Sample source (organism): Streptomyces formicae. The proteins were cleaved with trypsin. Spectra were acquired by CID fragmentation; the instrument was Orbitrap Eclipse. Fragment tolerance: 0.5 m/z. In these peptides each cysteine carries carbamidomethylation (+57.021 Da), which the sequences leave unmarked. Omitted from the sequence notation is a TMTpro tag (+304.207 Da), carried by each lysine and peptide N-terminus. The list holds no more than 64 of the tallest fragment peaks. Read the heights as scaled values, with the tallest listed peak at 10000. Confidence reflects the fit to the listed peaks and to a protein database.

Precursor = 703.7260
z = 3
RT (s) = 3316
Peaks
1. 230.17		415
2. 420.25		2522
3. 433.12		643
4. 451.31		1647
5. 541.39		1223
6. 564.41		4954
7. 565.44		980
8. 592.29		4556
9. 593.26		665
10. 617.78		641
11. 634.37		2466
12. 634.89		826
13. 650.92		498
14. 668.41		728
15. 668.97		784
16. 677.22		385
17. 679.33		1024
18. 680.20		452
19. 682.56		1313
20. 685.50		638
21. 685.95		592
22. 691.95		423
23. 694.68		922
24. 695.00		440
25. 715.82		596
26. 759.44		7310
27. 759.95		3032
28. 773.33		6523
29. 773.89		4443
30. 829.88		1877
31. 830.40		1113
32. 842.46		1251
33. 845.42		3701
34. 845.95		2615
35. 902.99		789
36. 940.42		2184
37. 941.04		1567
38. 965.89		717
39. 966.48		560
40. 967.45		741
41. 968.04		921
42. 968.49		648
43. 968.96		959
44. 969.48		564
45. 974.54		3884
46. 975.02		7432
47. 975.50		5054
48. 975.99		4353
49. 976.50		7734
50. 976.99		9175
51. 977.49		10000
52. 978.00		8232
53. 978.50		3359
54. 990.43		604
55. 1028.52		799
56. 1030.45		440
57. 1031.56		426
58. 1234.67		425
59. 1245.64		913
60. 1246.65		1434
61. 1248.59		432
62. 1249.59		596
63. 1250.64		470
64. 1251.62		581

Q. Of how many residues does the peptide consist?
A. 11 residues long.

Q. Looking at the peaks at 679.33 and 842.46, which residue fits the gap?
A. Measured gap 163.13 versus residue mass 163.06: a match to tyrosine (Y).

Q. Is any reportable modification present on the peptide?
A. The answer is no.

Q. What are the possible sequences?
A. DGDGKGEYDIK, 99%

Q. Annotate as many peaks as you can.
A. b1 = 420.25, y1 = 451.31, b5++ = 541.39, y2 = 564.41, y2 isotope = 565.44, b3 = 592.29, b3 isotope = 593.26, b7++ = 634.37, y3 = 679.33, y3 isotope = 680.20, b8++ = 715.82, y8++ = 759.44, b9++ = 773.33, b10++ = 829.88, y4 = 842.46, y10++ = 845.42, y6 = 1028.52, b7-H2O = 1249.59

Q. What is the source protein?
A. Putative lipoprotein (KY5_5078, A0A291QF03), residues 312 to 322.

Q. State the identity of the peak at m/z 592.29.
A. The ion observed at m/z 592.29 is b3. It represents the first 3 residues (DGD), charge 1+.

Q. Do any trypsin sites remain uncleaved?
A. Cleavage was missed after K5, for a total of 1.